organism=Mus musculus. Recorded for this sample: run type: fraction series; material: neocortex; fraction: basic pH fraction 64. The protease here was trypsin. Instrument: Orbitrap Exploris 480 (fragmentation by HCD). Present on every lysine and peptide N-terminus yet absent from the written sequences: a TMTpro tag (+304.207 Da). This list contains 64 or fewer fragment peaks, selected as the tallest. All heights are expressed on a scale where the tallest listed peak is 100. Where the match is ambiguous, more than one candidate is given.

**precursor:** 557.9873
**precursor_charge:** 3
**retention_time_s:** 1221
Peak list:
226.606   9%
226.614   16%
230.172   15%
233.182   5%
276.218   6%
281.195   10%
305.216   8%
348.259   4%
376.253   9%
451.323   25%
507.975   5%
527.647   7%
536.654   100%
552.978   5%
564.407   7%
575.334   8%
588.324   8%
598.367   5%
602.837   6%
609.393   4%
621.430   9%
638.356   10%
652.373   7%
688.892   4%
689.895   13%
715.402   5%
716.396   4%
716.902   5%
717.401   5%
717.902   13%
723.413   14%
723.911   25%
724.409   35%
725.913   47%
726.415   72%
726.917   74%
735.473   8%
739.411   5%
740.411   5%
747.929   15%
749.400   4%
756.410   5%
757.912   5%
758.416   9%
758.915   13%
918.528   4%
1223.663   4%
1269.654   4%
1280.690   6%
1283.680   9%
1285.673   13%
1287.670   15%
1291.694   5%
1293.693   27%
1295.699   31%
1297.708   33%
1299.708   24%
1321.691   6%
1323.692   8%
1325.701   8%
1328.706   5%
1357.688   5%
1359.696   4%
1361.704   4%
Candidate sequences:
1. AM[Oxidation]REENGLK (confidence 0.90)
Modified residues: oxidation on M2 | Elemental formula: C58[13C]14H124N16[15N]4O22S | Precursor error: +7.8 ppm | Cleavages seen: 6 of 8 | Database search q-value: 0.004 | Precursor neutral mass: 1670.940 Da
Peak annotations: 536.654 [p-CH4SO^3], 451.323 [y1], 621.430 [y3], 376.253 [b1], 575.334 [y7^2], 735.473 [y4], 305.216 [intact tag], 564.407 [y2], 348.259 [a1]